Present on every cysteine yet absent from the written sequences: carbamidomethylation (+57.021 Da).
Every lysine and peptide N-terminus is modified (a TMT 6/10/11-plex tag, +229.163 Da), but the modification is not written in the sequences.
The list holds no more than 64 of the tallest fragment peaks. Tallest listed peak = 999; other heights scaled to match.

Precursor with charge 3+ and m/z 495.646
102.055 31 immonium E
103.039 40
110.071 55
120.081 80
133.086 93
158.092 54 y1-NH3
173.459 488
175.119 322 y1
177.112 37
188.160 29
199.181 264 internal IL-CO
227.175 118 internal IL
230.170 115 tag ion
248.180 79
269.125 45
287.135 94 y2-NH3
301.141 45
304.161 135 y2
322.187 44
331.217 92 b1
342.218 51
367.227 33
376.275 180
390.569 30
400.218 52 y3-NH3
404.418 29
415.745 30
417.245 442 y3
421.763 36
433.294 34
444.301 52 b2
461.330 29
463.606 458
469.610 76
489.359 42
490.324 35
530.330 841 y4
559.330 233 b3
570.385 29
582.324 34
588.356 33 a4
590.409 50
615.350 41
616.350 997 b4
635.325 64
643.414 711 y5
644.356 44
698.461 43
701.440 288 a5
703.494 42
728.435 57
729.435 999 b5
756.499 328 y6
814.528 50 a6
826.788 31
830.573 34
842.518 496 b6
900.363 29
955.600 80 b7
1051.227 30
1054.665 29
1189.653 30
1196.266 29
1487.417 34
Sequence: TIDGILLLIER
Estimated confidence: 99%
Theoretical neutral mass: 1483.9177 Da | Share of listed intensity explained: 71% | Observed mass: 1483.916 Da | Stretches of unproven order: none

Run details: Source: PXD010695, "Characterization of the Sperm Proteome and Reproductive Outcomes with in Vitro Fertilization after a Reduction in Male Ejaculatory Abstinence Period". Taxonomy: Homo sapiens. The sample: material: sperm from semen; clinical group: normal. Peptides were produced with trypsin as the protease. Precursors were fragmented using HCD; instrument: Orbitrap Fusion.